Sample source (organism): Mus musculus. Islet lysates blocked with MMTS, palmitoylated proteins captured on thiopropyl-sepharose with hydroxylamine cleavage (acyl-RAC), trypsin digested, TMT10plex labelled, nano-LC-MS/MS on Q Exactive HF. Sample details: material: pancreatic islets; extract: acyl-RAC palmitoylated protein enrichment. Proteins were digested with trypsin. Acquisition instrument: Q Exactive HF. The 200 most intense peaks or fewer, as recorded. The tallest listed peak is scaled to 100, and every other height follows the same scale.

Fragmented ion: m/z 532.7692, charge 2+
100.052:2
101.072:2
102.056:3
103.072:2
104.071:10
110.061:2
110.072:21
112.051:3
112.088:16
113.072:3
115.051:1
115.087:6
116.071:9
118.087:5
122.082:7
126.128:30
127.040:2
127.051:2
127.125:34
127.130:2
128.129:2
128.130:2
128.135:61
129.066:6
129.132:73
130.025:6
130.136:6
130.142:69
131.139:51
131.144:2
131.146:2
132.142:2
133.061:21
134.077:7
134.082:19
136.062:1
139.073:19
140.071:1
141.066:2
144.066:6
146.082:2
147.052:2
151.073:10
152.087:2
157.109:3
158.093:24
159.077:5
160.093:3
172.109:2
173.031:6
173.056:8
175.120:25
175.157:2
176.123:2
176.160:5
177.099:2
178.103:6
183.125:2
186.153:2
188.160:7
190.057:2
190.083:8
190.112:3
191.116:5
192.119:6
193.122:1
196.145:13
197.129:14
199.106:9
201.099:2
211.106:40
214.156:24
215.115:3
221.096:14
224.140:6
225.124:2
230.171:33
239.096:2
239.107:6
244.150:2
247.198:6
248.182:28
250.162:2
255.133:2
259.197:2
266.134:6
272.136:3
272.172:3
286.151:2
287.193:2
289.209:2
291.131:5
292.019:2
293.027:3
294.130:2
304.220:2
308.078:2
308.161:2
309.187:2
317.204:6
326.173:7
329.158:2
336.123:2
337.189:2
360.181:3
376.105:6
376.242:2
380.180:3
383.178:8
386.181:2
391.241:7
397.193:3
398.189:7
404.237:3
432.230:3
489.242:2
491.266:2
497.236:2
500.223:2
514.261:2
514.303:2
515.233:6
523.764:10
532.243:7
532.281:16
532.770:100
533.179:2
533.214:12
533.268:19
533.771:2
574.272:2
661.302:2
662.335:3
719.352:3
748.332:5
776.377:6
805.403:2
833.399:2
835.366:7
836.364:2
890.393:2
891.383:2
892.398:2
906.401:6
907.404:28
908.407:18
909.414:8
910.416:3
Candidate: [TMT6plex]-SSSGGGGGGGR
Confidence in the match: high
PTMs: a TMT 6/10/11-plex tag on the N-terminus; Theoretical neutral mass: 1063.5209 Da; Cleavages seen: 8 of 10; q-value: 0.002; From protein: Keratin, type I cytoskeletal 9 (KRT9, P35527); Organism: Homo sapiens; Measured neutral mass: 1063.524 Da; Termini: one end was not made by the enzyme; Order taken from the database: none
Explained peaks: 112.088 immonium R-NH3, 126.128 reporter, 127.125 reporter, 127.130 reporter, 128.129 reporter, 128.130 reporter, 128.135 reporter, 129.132 reporter, 130.136 reporter, 130.142 reporter, 131.139 reporter, 131.144 reporter, 131.146 reporter, 132.142 reporter isotope, 157.109 y1-H2O, 158.093 y1-NH3, 175.120 y1, 176.123 y1 isotope, 215.115 y2-NH3, 230.171 cleaved tag, 272.136 y3-NH3, 289.209 a1, 317.204 b1, 329.158 y4-NH3, 376.242 a2, 386.181 y5-NH3, 404.237 b2, 491.266 b3, 500.223 y7-NH3, 523.764 precursor-H2O++, 532.770 precursor++, 533.268 precursor++ isotope, 533.771 precursor++ 2nd isotope, 574.272 y8, 661.302 y9, 662.335 b6, 719.352 b7, 748.332 y10, 776.377 b8, 805.403 a9, 833.399 b9